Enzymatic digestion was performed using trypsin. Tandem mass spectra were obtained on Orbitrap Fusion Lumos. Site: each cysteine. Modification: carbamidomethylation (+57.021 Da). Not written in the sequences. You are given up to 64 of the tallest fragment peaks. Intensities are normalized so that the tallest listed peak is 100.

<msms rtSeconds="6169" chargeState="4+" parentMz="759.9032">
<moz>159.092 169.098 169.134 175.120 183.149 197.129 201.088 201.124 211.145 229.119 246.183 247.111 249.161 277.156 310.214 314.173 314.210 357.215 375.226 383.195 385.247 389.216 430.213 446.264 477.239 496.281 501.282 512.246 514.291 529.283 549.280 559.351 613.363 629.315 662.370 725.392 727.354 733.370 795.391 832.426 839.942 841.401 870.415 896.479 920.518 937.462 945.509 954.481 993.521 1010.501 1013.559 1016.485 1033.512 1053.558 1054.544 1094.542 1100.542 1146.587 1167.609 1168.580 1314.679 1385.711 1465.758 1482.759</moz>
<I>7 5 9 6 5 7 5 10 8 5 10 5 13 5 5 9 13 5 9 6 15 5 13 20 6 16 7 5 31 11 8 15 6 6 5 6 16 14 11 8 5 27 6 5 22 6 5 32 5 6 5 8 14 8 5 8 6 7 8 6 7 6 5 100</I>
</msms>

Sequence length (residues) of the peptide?
It contains 30 residues.

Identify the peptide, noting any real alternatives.
YIAELAGNSNIVLPVPAFNVINGGSHAGNK (0.99)

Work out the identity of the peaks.
m/z 169.098: internal-PA
m/z 169.134: internal-PV-CO
m/z 183.149: internal-LP-CO
m/z 197.129: internal-PV
m/z 201.088: internal-AE
m/z 211.145: internal-LP
m/z 249.161: a2+
m/z 277.156: b2+
m/z 310.214: internal-VLP
m/z 314.173: internal-IAE
m/z 389.216: y4+
m/z 430.213: internal-PAFN
m/z 477.239: b4+
m/z 529.283: internal-PAFNV
m/z 727.354: y8+
m/z 733.370: y15-NH3++
m/z 832.426: b8+
m/z 839.942: y17++
m/z 841.401: y9+
m/z 896.479: y18++
m/z 937.462: y10-NH3+
m/z 954.481: y10+
m/z 1016.485: b10-NH3+
m/z 1033.512: b10+
m/z 1053.558: y11+
m/z 1146.587: b11+
m/z 1167.609: y12+
m/z 1314.679: y13+
m/z 1385.711: y14+
m/z 1465.758: y15-NH3+
m/z 1482.759: y15+

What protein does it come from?
Enolase (g.32430, A0A1B6FWI2, Cuerna arida), residues 40 to 69.

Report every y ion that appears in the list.
y4, y8, y9, y10, y11, y12, y13, y14, y15, y17 and y18.